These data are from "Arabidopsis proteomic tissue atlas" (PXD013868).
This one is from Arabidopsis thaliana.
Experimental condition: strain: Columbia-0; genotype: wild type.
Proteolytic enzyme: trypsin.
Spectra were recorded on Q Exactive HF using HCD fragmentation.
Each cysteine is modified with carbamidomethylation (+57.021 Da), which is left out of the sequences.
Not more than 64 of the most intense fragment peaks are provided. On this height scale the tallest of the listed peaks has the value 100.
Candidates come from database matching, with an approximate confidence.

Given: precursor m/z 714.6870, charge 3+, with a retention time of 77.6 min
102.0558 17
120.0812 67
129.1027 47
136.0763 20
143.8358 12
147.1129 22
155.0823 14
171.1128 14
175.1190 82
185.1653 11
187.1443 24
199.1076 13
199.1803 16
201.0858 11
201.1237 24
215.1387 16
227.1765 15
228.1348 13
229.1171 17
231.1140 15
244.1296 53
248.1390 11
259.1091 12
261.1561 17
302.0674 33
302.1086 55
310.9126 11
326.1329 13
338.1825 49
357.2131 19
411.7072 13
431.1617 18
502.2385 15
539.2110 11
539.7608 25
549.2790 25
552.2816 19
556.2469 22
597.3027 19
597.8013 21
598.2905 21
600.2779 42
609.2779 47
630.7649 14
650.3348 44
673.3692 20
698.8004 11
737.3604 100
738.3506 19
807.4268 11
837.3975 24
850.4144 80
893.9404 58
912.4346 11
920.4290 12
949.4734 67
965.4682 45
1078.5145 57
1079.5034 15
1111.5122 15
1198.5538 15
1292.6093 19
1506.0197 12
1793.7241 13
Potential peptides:
1) AVEGHDQLVEVDLSTNM[Oxidation]IR | near certain
Modified residues: oxidation on M17
Molecular formula: C89H148N26O33S
Share of listed intensity explained: 30%
Cleavages seen: 9 of 18
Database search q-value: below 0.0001
Protein's organism: Arabidopsis thaliana
Observed mass: 2141.039 Da
Peak annotations: 102.0558 [imm. E], 171.1128 [b2], 175.1190 [y1], 539.7608 [b10(2+)], 549.2790 [y4], 650.3348 [y5], 737.3604 [y6], 738.3506 [b14-NH3(2+)], 949.4734 [b9], 965.4682 [y8], 1078.5145 [b10], 1292.6093 [b12]